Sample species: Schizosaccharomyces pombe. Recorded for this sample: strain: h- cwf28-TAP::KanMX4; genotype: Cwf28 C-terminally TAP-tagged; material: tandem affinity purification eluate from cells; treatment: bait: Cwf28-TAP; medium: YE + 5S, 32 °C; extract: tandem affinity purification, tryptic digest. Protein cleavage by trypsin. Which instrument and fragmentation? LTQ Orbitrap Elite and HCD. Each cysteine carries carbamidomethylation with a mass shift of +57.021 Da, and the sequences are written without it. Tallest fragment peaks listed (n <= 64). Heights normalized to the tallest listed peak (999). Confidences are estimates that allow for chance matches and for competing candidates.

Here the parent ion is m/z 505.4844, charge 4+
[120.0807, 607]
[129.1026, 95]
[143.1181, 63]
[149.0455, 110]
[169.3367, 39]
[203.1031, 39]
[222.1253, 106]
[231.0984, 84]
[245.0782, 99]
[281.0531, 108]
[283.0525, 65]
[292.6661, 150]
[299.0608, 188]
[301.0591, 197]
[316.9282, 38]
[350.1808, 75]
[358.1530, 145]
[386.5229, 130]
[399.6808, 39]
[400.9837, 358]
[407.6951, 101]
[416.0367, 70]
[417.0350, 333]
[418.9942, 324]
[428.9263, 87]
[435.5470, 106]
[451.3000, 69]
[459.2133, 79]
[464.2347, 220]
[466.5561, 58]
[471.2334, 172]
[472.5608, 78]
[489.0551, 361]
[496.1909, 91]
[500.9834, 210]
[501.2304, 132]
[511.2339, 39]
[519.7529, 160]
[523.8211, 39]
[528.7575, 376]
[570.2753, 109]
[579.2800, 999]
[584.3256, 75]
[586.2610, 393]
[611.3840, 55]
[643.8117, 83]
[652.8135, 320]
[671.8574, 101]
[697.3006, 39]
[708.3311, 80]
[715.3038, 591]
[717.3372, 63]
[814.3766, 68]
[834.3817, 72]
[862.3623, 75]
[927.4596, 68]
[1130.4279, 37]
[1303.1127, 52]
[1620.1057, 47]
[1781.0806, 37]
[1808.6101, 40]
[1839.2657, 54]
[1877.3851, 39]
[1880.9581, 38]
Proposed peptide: HGYIDEFTEIDDHRSGK [high, 99%]
PTMs: none
Formula: C87H127N25O31
Cleavages seen: 10 of 16
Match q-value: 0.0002
Protein's organism: Schizosaccharomyces pombe
Neutral mass: 2017.908 Da
Order not shown by the fragments: H1-Y3, H13-K17
Marked peaks:
584.3256 → y5
292.6661 → y5(2+)
350.1808 → y6(2+)
814.3766 → y7
407.6951 → y7(2+)
927.4596 → y8
464.2347 → y8(2+)
528.7575 → y9(2+)
579.2800 → y10(2+)
386.5229 → y10(3+)
652.8135 → y11(2+)
435.5470 → y11(3+)
717.3372 → y12(2+)
358.1530 → b3
471.2334 → b4
586.2610 → b5
715.3038 → b6
862.3623 → b7
129.1026 → y1-H2O
519.7529 → y9-H2O(2+)
570.2753 → y10-H2O(2+)
643.8117 → y11-H2O(2+)
708.3311 → y12-H2O(2+)
697.3006 → b6-H2O
834.3817 → a7
500.9834 → p-H2O(4+)
501.2304 → p-NH3(4+)
203.1031 → internal TE-CO
231.0984 → internal TE
245.0782 → internal DE
120.0807 → imm. F